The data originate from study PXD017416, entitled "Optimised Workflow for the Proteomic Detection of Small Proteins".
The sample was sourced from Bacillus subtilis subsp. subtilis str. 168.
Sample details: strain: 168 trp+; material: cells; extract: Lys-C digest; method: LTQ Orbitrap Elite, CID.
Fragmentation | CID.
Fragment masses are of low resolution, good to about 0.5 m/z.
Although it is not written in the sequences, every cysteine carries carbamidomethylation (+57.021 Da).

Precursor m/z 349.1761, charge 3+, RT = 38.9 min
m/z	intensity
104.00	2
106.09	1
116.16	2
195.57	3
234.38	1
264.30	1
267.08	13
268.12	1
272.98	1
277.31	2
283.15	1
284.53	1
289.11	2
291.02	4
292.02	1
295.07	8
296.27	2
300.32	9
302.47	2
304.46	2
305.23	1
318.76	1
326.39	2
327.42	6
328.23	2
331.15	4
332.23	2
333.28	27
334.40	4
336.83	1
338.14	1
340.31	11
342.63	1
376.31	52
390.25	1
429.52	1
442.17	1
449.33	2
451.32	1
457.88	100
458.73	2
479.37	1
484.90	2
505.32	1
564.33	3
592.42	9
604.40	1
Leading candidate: MYFVDRSK
Match confidence: 99%
Other possibilities: none
Modified residues: none
Calculated mass: 1044.5063 Da
Intensity explained: 59%
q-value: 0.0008
Species: Bacillus subtilis
Neutral mass: 1044.506 Da
Matched peaks: y3^2 +RSK = 195.57, y6^2 +FVD = 376.31, y7^2 +Y = 457.88, b2 +MY = 295.07, a2 = 267.08